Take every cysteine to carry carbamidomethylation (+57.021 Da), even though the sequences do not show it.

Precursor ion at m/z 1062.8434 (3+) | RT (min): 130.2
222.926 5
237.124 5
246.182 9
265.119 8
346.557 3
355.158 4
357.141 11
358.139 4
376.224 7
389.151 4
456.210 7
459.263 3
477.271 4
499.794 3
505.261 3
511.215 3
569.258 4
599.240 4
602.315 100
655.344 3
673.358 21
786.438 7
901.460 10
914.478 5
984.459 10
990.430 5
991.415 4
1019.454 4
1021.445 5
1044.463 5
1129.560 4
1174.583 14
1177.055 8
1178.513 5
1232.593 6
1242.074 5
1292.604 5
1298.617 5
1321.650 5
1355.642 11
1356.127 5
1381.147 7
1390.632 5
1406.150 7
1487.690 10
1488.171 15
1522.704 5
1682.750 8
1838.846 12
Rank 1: LVYTNDQGETVKGVCSNFLCDLAPGSDVK
Match probability: 0.99
Modified residues: only the fixed ones
Molecular formula: C136H216N36O48S2
Calculated mass: 3185.5009 Da
Mass error: +2.3 ppm
Bonds covered: 16 of 28
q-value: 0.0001
Labelled peaks: {"237.124": "int YT-28", "246.182": "y_2", "265.119": "int YT", "357.141": "int PGSD", "358.139": "int NDQ", "376.224": "b_3", "389.151": "int LCD", "456.210": "int PGSDV", "459.263": "b_4-18", "477.271": "b_4", "505.261": "y_5", "602.315": "y_6", "655.344": "y_7-18", "673.358": "y_7", "786.438": "y_8", "901.460": "y_9", "1044.463": "y_10-17", "1174.583": "y_11", "1177.055": "y_22^2+", "1232.593": "y_23-17^2+", "1298.617": "y_24^2+", "1321.650": "y_12", "1355.642": "y_25^2+", "1406.150": "y_26^2+", "1487.690": "y_27^2+", "1522.704": "y_14", "1682.750": "y_15", "1838.846": "y_17"}

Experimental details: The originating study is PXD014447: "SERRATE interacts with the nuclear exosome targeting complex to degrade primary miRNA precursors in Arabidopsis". The specimen is from Arabidopsis thaliana. Cleaved with trypsin. Measurements were performed with Q Exactive as the instrument.